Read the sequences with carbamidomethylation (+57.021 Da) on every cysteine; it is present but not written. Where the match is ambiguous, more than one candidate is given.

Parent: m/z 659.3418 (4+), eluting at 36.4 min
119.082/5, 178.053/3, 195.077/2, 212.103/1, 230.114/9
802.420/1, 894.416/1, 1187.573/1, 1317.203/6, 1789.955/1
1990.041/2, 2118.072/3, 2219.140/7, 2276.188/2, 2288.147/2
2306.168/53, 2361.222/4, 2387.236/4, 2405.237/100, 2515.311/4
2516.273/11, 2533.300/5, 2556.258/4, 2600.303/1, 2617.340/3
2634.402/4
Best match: TQVSTQAEQLRRQLTPYAQRME
Confidence: probable, 90%
Mods: none
Formula: C110H184N36O37S
Calculated mass: 2633.3344 Da
Mass error: +1.4 ppm
Intensity explained: 84%
Backbone bonds with an ion: 7 of 21
From protein: Apolipoprotein A-IV (APOA4, P06727)
Taxon: Homo sapiens
Peak assignments: b2-H2O = 212.103, b2 = 230.114, y20(3+) = 802.420, y7 = 894.416, y14 = 1789.955, y16 = 1990.041, y18 = 2219.140, y19-H2O = 2288.147, y19 = 2306.168, y20-H2O = 2387.236, y20 = 2405.237, y21-H2O = 2515.311, y21-NH3 = 2516.273, y21 = 2533.300

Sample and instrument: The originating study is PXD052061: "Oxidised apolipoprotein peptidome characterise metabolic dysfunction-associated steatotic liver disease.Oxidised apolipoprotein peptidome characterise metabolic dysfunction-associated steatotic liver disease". The sample derives from Homo sapiens. Sample conditions: material: serum. Digestion protocol: none (no protease). The instrument used was Q Exactive.